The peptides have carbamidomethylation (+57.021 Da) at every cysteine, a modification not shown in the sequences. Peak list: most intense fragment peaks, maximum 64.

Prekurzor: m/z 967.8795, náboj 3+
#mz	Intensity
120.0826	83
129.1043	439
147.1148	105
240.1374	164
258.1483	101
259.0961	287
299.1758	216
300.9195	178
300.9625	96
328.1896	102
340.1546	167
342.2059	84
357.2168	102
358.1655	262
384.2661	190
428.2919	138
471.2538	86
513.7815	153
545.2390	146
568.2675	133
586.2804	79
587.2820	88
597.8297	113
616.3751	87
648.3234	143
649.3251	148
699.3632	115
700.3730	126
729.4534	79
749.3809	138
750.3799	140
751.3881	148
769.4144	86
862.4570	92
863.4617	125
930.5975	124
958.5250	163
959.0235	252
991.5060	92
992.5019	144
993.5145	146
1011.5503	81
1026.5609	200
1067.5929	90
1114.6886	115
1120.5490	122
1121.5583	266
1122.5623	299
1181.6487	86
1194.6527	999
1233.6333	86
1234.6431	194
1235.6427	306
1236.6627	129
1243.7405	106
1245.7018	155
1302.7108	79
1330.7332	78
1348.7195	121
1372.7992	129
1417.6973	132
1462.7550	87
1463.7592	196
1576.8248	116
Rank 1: AGIGIEDILEQIVEKVPAPTGDLDAPLK
Probability correct: 90%
Chemical formula: C130H217N31O43 | Theoretical neutral mass: 2900.5747 Da | Precursor error: +14.5 ppm | Share of listed intensity explained: 33% | Backbone bonds with an ion: 8 of 27 | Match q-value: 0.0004 | Protein match: Elongation factor 4 (lepA, A0A2R7ZZX2) | Order taken from the database: A1-I3, I5-I8, L9-E10, Q11-V16, P17-A18, P19-D24, A25-L27
Assigned peaks:
147.1148  y1
428.2919  y4
1026.5609  y10
513.7815  y10(2+)
1194.6527  y12
597.8297  y12(2+)
1330.7332  y25(2+)
299.1758  b4
769.4144  b8
1011.5503  b10
129.1043  y1-18
340.1546  int IED-18
342.2059  int DIL
357.2168  int VEK
358.1655  int IED
471.2538  int IEDI

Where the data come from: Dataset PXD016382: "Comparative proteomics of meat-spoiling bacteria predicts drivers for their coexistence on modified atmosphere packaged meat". Conditions of this sample: material: bacterial cells; medium: meat simulation medium; time: exponential growth phase. The proteins underwent trypsin digestion. Fragmentation: HCD; instrument: Q Exactive HF-X.